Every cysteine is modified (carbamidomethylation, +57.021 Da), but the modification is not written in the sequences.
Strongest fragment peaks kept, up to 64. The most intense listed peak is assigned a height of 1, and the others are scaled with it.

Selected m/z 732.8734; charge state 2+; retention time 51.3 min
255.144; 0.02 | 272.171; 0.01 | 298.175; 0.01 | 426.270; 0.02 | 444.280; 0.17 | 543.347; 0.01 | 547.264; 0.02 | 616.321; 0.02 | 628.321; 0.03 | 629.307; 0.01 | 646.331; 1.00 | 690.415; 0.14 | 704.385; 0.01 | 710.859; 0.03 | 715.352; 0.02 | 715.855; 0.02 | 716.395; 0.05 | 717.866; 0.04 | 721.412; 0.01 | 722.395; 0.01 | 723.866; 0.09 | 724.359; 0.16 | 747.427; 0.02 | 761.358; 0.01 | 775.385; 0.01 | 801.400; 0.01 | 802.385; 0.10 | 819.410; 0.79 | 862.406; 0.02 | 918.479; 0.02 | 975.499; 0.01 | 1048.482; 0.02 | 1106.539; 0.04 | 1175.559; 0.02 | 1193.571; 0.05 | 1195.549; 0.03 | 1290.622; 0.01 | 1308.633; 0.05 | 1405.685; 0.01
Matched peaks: 255.144: y2-NH3, 272.171: y2, 547.264: y5, 628.321: y6-H2O, 629.307: y6-NH3, 646.331: y6, 704.385: b5, 723.866: p-H2O²⁺, 724.359: p-NH3²⁺, 761.358: y7, 801.400: b6-H2O, 802.385: b6-NH3, 819.410: b6, 862.406: y8, 918.479: b7, 975.499: b8, 1048.482: y9, 1106.539: b9, 1175.559: b10-H2O, 1193.571: b10, 1195.549: y10, 1290.622: b11, 1308.633: y11
Rank 1: RLFWTDVGMSPR
Match confidence: 0.99
Chemical formula: C66H101N19O17S | Error: -1.4 ppm | Matched intensity: 81% | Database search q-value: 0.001 | Protein's organism: Mus musculus | Observed mass: 1463.732 Da | Order not fixed by the main ion series: none

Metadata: Species: Mus musculus. Digestion protease: trypsin. Peptides were fragmented with CID and the spectra were recorded on LTQ Orbitrap.